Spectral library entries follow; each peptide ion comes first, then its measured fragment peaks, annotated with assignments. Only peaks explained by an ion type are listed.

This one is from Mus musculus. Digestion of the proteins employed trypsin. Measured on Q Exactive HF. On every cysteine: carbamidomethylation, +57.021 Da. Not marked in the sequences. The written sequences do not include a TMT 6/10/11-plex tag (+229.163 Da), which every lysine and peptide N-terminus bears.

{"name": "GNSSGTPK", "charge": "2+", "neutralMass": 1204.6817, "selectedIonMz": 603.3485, "peakList": [[230.1704, 100, "intact tag"], [287.1917, 11, "b1"], [373.2396, 3, "a2"], [376.2758, 26, "y1"], [401.2343, 10, "b2"], [460.2712, 12, "a3"], [473.3287, 3, "y2"], [488.2664, 10, "b3"], [547.3035, 15, "a4"], [557.2881, 4, "b4-18"], [575.2994, 17, "b4"], [631.3987, 34, "y4"], [718.4304, 4, "y5"], [802.4258, 2, "a7"], [805.4624, 3, "y6"], [830.4211, 8, "b7"]]}
ID confidence: firm

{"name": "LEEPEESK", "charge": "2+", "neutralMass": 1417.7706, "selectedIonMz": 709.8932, "peakList": [[209.0923, 1, "int(EP-18)"], [227.1031, 3, "int(EP)"], [230.1706, 100, "intact tag"], [259.0929, 2, "int(EE)"], [315.2598, 24, "a1"], [343.2547, 23, "b1"], [356.1458, 2, "int(EEP)"], [376.2762, 13, "y1"], [444.3029, 13, "a2"], [463.3083, 14, "y2"], [472.2975, 27, "b2"], [573.3454, 14, "a3"], [592.3513, 8, "y3"], [601.3406, 20, "b3"], [698.3937, 2, "b4"], [721.3936, 3, "y4"], [799.4407, 3, "a5"], [818.4471, 25, "y5"], [827.4352, 5, "b5"], [928.4850, 2, "a6"], [929.4819, 3, "y6-18"], [947.4894, 5, "y6"], [956.4778, 4, "b6"], [1076.5341, 4, "y7"]]}
ID confidence: firm

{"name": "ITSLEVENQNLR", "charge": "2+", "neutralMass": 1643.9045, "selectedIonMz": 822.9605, "peakList": [[158.0926, 7, "y1-17"], [175.1190, 24, "y1"], [183.1129, 4, "int(SL-18)"], [200.1394, 3, "int(NL-28)"], [201.1235, 4, "int(SL)"], [226.0823, 5, "int(EN-18)"], [228.1344, 2, "int(NL)"], [229.1182, 3, "int(EV)"], [230.1703, 100, "intact tag"], [243.1088, 7, "int(NQ)"], [243.1340, 3, "int(LE)"], [244.0926, 3, "int(EN)"], [271.1762, 4, "y2-17"], [288.2028, 5, "y2"], [312.1550, 3, "int(SLE-18)"], [315.2592, 20, "a1"], [330.1661, 1, "int(SLE)"], [343.2541, 23, "b1"], [357.1519, 2, "int(NQN)"], [385.2190, 4, "y3-17"], [402.2454, 3, "y3"], [416.3073, 1, "a2"], [426.2909, 1, "b2-18"], [431.2136, 3, "int(TSLE)"], [444.3021, 9, "b2"], [503.3385, 3, "a3"], [513.3232, 5, "b3-18"], [530.3041, 3, "y4"], [531.3340, 14, "b3"], [616.4235, 2, "a4"], [626.4075, 3, "b4-18"], [627.3206, 7, "y5-17"], [644.3477, 14, "y5"], [644.4180, 12, "b4"], [745.4661, 4, "a5"], [773.3895, 5, "y6"], [773.4608, 35, "b5"], [844.5321, 1, "a6"], [855.4327, 1, "y7-17"], [872.4584, 11, "y7"], [872.5286, 11, "b6"], [1001.5003, 6, "y8"], [1001.5701, 10, "b7"], [1114.5817, 4, "y9"], [1115.6147, 5, "b8"], [1201.6165, 8, "y10"], [1302.6654, 15, "y11"]]}
ID confidence: firm